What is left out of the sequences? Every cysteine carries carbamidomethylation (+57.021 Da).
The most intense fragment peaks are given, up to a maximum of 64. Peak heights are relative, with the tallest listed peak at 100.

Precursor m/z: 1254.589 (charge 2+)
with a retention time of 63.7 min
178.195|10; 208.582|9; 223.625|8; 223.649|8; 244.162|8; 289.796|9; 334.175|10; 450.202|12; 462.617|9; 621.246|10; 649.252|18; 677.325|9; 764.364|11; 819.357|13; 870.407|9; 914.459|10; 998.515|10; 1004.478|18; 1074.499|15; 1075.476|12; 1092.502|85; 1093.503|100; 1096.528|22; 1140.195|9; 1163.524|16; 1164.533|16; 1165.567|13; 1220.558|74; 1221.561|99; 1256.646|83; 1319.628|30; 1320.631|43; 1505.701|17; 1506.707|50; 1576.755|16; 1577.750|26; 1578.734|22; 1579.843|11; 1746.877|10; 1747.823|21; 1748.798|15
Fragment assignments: 450.20 is y3 | 649.25 is b6 | 677.33 is y6 | 764.36 is y7 | 819.36 is b8 | 1074.50 is y11-18 | 1075.48 is y11-17 | 1092.50 is y11 | 1093.50 is y11 13C | 1163.52 is y12 | 1164.53 is y12 13C | 1220.56 is y13 | 1221.56 is y13 13C | 1319.63 is y14 | 1320.63 is y14 13C | 1505.70 is y15 | 1576.76 is y16 | 1577.75 is y16 13C | 1746.88 is y18
Assignment: DFDDGVLGLAWVGAPSGSSGGICE[Methyl]K (prob. 0.85) or something else (prob. 0.15)
Modified residues: methylation on E24 | Share of listed intensity explained: 63% | Backbone bonds with an ion: 12 of 24 | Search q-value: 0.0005 | Source protein: Disintegrin and metalloproteinase domain-containing protein 10 (ADAM10, O14672) | Protein's organism: Homo sapiens | Order not fixed by the main ion series: D1-V6, P15-S18, G20-I22, C23-K25

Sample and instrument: Sample from Homo sapiens. Experimental condition: strain: HEK-293T; material: cells; genotype: Flag empty vector; treatment: anti-Flag immunoprecipitation; time: 48 h after transfection; extract: Flag M2-agarose pull-down, SDS-PAGE. Cleavage enzyme: trypsin. Instrument: Orbitrap Fusion Lumos (fragmentation by HCD).